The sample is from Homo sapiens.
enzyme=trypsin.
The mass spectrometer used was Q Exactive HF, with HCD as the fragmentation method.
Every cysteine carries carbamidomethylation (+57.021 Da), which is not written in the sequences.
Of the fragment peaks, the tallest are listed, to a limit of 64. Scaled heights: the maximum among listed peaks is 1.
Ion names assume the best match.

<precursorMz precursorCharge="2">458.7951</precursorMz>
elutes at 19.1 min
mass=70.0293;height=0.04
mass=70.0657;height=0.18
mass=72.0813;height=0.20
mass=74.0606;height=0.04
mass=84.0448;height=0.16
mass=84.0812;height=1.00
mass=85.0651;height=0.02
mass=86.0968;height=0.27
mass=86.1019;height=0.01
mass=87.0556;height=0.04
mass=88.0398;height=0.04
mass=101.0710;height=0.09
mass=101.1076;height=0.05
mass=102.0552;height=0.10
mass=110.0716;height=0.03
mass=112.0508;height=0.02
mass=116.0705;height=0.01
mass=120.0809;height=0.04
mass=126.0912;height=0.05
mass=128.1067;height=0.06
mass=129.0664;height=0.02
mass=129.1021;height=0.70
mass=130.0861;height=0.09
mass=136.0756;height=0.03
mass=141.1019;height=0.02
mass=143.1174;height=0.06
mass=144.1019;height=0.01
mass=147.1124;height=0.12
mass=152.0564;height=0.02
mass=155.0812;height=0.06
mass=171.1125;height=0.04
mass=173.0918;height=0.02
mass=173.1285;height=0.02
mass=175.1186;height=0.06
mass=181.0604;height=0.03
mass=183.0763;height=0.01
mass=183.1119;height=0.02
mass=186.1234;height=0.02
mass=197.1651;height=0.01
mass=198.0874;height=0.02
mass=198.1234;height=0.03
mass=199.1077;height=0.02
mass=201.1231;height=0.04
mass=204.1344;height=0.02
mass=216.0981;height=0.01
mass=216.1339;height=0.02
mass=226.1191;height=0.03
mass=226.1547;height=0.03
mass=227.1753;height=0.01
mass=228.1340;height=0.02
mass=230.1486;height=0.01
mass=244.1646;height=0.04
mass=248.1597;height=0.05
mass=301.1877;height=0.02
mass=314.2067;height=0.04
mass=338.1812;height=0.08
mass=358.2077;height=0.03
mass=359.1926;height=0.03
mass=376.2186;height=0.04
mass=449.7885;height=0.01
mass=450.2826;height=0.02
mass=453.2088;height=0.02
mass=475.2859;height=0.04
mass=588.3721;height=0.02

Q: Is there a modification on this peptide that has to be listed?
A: No, there is none to report.

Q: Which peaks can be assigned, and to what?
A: 72.08 is imm(V), 74.06 is imm(T), 84.04 is imm(Q-NH3), 84.08 is imm(K-NH3), 86.10 is imm(L/I), 101.07 is imm(Q), 101.11 is a1, 129.10 is y1-H2O, 130.09 is y1-NH3, 147.11 is y1, 198.12 is b2-H2O, 199.11 is b2-NH3, 216.13 is b2, 230.15 is y2-H2O, 248.16 is y2, 314.21 is int(SLL), 358.21 is y3-H2O, 359.19 is y3-NH3, 376.22 is y3, 449.79 is precursor-H2O 2+, 450.28 is precursor-NH3 2+, 475.29 is y4, 588.37 is y5

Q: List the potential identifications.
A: KSLLVQTK (prob. 99%)